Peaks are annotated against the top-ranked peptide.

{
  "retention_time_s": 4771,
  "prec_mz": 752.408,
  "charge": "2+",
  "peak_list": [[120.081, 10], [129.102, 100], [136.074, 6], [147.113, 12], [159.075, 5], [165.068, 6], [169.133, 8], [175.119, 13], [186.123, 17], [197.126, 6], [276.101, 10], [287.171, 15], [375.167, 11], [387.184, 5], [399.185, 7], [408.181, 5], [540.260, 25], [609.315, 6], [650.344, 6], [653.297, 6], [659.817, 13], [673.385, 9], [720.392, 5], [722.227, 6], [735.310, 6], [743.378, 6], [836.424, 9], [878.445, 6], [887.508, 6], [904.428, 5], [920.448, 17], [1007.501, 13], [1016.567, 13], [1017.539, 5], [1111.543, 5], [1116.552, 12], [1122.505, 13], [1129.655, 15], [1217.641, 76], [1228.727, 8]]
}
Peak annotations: 147.11 [y1 +K]; 650.34 [y6]; 878.45 [y8 +EV]; 1007.50 [y9 +E]; 1217.64 [y11 +PI]; 609.32 [y11++]; 673.39 [y12++ +K]; 159.08 [b2 +TG]; 287.17 [b3 +K]; 1111.54 [b11]; 129.10 [y1-H2O]; 120.08 [Imm-F]
Proposed peptide: TGKPIEEVAADFVK
Assignment confidence: high, 99%
PTMs: none; Elemental formula: C68H110N16O22; Calculated monoisotopic mass: 1502.7981 Da; Matched intensity: 50%; Bond coverage: 7 of 13; Measured neutral mass: 1502.801 Da; Order not shown by the fragments: T1-G2, P4-I5, E7-V8, A9-D11, F12-V13

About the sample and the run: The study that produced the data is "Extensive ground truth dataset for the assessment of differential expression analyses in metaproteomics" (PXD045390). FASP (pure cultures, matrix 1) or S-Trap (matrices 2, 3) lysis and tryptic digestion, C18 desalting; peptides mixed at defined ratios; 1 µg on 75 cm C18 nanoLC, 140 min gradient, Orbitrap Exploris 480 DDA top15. Protein cleavage by trypsin. Instrument: Orbitrap Exploris 480 (fragmentation by HCD).